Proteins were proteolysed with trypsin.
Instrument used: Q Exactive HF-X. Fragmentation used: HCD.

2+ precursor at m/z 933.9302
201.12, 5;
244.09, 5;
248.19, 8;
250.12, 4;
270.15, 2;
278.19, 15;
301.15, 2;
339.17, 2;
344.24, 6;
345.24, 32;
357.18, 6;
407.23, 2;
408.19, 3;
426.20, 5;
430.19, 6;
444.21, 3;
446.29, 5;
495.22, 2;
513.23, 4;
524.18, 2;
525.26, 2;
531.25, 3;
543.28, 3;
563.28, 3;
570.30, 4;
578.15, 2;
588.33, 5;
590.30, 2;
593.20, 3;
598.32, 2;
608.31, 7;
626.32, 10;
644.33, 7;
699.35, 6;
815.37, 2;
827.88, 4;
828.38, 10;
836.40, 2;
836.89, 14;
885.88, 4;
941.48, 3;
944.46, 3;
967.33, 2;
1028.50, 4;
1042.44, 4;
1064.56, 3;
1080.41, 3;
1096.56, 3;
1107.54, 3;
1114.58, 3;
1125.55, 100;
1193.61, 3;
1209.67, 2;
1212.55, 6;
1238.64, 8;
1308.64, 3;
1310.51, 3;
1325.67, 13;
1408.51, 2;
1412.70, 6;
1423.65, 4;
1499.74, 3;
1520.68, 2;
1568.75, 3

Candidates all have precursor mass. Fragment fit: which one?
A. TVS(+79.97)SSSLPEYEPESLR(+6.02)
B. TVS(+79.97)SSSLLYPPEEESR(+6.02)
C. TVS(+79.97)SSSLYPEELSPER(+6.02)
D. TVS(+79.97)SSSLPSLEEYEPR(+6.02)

D fits best.

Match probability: 95%
Identified fragments: y9 (1125.55), y2 (278.19), y11 (1325.67), y6 (828.38), y10 (1238.64), b7-H3PO4 (644.33), b4-H3PO4 (357.18), y12 (1412.70), y5 (699.35), b2 (201.12), y8 (1028.50), y4 (570.30), y9-H2O (1107.54), y7 (941.48), y14-H3PO4 (1568.75), y9 2+ (563.28), y11-NH3 (1308.64), b6-H3PO4 (531.25), b5-H3PO4 (444.21), y13 (1499.74), b3-H3PO4 (270.15), b5-H2O (524.18), y3 (407.23)